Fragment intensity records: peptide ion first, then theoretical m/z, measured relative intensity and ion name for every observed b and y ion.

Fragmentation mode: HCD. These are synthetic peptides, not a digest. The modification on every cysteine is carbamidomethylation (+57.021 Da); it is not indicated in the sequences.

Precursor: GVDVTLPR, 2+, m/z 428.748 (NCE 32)
(157.10;0.27) "b2"
(175.12;0.06) "y1"
(272.12;0.31) "b3"
(272.17;0.18) "y2"
(385.26;0.13) "y3"
(486.30;0.78) "y4"
(585.37;0.37) "y5"
(682.38;0.05) "b7"
(700.40;1.00) "y6"

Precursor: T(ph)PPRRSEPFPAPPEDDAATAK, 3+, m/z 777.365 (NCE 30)
(147.11;1.00) "y1"
(218.15;0.65) "y2"
(319.20;0.53) "y3"
(390.23;0.12) "y4"
(461.27;0.82) "y5"
(507.74;0.76) "y10++"
(576.30;0.35) "y6"
(591.79;0.12) "y12++"
(658.81;0.12) "b11++"
(713.85;0.12) "y14++"
(877.90;0.12) "b15++"
(917.42;0.18) "y9"
(1014.47;0.59) "y10"
(1182.56;0.24) "y12"

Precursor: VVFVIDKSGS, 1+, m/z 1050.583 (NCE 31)
(199.14;0.24) "b2"
(346.21;1.00) "b3"
(378.20;0.23) "y4"
(445.28;0.55) "b4"
(493.23;0.17) "y5"
(558.36;0.08) "b5"
(606.31;0.12) "y6"
(705.38;0.07) "y7"
(852.45;0.07) "y8"
(888.52;0.17) "b8"

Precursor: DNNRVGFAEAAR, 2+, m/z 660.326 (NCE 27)
(175.12;0.10) "y1"
(230.08;0.02) "b2"
(317.19;0.12) "y3"
(488.77;0.01) "y9++"
(500.22;0.04) "b4"
(517.27;0.02) "y5"
(537.75;0.02) "b10++"
(545.79;0.02) "y10++"
(599.29;0.02) "b5"
(602.81;1.00) "y11++"
(664.34;0.02) "y6"
(721.36;0.12) "y7"
(803.38;0.02) "b7"
(820.43;0.08) "y8"
(874.42;0.02) "b8"
(1003.46;0.10) "b9"
(1074.50;0.03) "b10"
(1145.53;0.06) "b11"

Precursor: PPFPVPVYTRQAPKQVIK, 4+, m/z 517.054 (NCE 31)
(147.11;0.49) "y1"
(195.11;0.07) "b2"
(244.17;0.12) "y4++"
(260.20;0.19) "y2"
(342.18;0.37) "b3"
(356.74;0.02) "y6++"
(359.27;0.05) "y3"
(439.23;0.51) "b4"
(444.60;0.02) "y11+++"
(487.32;0.07) "y4"
(509.97;0.63) "y13+++"
(538.30;0.65) "b5"
(542.99;0.05) "y14+++"
(569.65;0.07) "b15+++"
(575.35;0.16) "y15+++"
(584.86;0.12) "y10++"
(602.67;0.09) "b16+++"
(624.37;0.09) "y16+++"
(635.36;0.09) "b6"
(640.37;0.07) "b17+++"
(641.85;0.05) "b11++"
(656.72;0.05) "y17+++"
(666.39;0.51) "y11++"
(677.37;0.19) "b12++"
(712.47;0.05) "y6"
(715.93;0.16) "y12++"
(725.90;0.02) "b13++"
(734.42;0.09) "b7"
(764.45;1.00) "y13++"
(789.94;0.12) "b14++"
(813.99;0.07) "y14++"
(862.51;0.26) "y15++"

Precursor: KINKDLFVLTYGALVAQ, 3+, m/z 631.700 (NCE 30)
(147.08;1.00) "y1"
(218.11;0.79) "y2"
(242.19;0.03) "b2"
(317.18;0.04) "y3"
(356.23;0.03) "b3"
(479.79;0.03) "b8++"
(586.86;0.04) "b10++"
(599.35;0.03) "b5"
(668.39;0.04) "b11++"
(696.90;0.14) "b12++"
(712.44;0.06) "b6"
(732.42;0.37) "b13++"
(788.96;0.14) "b14++"
(838.49;0.04) "b15++"
(859.50;0.08) "b7"
(958.57;0.12) "b8"
(1071.66;0.07) "b9"
(1172.70;0.04) "b10"
(1463.83;0.05) "b13"

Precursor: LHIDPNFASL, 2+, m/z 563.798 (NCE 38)
(110.07;0.17) "H immonium"
(132.10;0.62) "y1"
(219.13;0.99) "y2"
(251.15;0.79) "b2"
(288.66;0.02) "b5++"
(345.68;0.06) "b6++"
(364.23;0.35) "b3"
(479.26;0.74) "b4"
(576.31;0.12) "b5"
(690.36;1.00) "b6"
(837.43;0.25) "b7"
(908.46;0.05) "b8"

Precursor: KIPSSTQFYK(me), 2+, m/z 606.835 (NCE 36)
(161.13;0.05) "y1"
(242.19;0.08) "b2"
(324.19;0.06) "y2"
(471.26;0.09) "y3"
(486.25;0.36) "y8++"
(599.32;0.04) "y4"
(700.37;0.04) "y5"
(787.40;0.18) "y6"
(874.43;0.33) "y7"
(971.48;1.00) "y8"
(1084.57;0.04) "y9"

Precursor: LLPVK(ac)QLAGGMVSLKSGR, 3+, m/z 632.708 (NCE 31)
(175.12;0.04) "y1"
(227.18;0.20) "b2"
(319.17;0.16) "y3"
(324.20;0.16) "y6++"
(373.73;0.04) "y7++"
(447.27;0.16) "y4"
(496.27;0.11) "y10++"
(531.79;0.18) "y11++"
(560.35;0.11) "y5"
(588.33;0.13) "y12++"
(647.38;0.44) "y6"
(652.36;0.16) "y13++"
(737.41;0.56) "y14++"
(746.45;0.20) "y7"
(786.95;0.11) "y15++"
(835.47;1.00) "y16++"
(991.54;0.29) "y10"
(1062.57;0.27) "y11"
(1175.66;0.16) "y12"
(1303.72;0.07) "y13"